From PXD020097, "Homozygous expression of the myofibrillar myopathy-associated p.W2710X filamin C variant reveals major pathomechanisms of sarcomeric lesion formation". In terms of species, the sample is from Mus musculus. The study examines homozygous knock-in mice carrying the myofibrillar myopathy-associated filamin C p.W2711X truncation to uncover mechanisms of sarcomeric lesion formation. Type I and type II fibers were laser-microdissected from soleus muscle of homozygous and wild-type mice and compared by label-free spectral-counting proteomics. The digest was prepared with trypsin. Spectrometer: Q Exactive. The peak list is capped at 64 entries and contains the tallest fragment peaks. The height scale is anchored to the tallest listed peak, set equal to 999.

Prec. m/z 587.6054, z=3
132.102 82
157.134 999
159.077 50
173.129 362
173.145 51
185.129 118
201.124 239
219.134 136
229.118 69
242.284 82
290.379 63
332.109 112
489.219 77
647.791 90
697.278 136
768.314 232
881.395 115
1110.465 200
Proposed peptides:
#1 AISDELDHALNDM[Oxidation]TSI (prob. 0.90)
Error: +0.5 ppm; Share of listed intensity explained: 58%; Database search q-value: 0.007; Species: Mus musculus
Ions assigned: 132.10 = y1, 157.13 = a2, 185.13 = b2, 201.12 = y2-H2O, 219.13 = y2, 229.12 = internal LD, 332.11 = internal SDE, 881.40 = b8